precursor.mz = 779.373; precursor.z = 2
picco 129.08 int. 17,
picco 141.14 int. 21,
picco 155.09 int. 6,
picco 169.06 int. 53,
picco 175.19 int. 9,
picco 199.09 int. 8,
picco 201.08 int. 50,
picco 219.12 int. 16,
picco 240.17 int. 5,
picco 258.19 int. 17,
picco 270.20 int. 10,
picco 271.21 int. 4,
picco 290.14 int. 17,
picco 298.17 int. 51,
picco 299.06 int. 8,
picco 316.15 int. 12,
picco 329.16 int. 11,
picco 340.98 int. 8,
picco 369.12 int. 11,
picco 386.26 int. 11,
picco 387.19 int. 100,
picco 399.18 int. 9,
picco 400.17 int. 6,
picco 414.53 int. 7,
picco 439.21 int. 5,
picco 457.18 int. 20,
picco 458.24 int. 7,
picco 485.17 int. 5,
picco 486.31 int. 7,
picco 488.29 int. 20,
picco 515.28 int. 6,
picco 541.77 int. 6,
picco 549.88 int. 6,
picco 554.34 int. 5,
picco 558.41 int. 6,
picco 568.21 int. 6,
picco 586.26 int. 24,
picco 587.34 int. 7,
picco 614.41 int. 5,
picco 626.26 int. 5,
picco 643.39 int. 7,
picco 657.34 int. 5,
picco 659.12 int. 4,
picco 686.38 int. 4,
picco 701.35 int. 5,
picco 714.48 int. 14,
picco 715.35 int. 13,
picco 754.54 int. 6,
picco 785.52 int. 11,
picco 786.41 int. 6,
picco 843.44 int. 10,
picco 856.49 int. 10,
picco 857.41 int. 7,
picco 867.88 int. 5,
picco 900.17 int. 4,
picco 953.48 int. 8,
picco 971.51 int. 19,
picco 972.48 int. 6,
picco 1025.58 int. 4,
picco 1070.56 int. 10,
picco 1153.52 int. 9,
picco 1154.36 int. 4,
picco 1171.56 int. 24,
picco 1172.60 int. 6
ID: GAEKAEGAAADVTPAEA, probability 0.99
PTMs: none | Theoretical neutral mass: 1556.7318 Da | Explained intensity: 58% | Organism: Mycolicibacterium smegmatis
Annotated peaks: 387.19 -> y4, 201.08 -> y2-H2O, 586.26 -> b6, 1171.56 -> b13, 457.18 -> b5, 488.29 -> y5, 971.51 -> b11, 129.08 -> b2, 258.19 -> b3, 290.14 -> y3, 219.12 -> y2, 714.48 -> b8, 785.52 -> b9, 369.12 -> b4-NH3 or y4-H2O, 386.26 -> b4, 856.49 -> b10, 1070.56 -> b12, 1153.52 -> b13-H2O, 953.48 -> b11-H2O, 458.24 -> b5 13C, 857.41 -> b10 13C, 587.34 -> y6, 643.39 -> b7, 558.41 -> a6, 786.41 -> b9 13C, 439.21 -> b5-H2O, 626.26 -> b7-NH3, 240.17 -> b3-H2O, 1154.36 -> b13-H2O 13C, 686.38 -> a8

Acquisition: Sample species: Mycolicibacterium smegmatis. Sample conditions: material: whole cells; medium: Middlebrook 7H9; time: mid-exponential phase (OD600 0.8); genotype: wild type. Proteolysis: trypsin. Measured on Orbitrap Fusion. The fragment scans are low resolution (about ±0.5 m/z).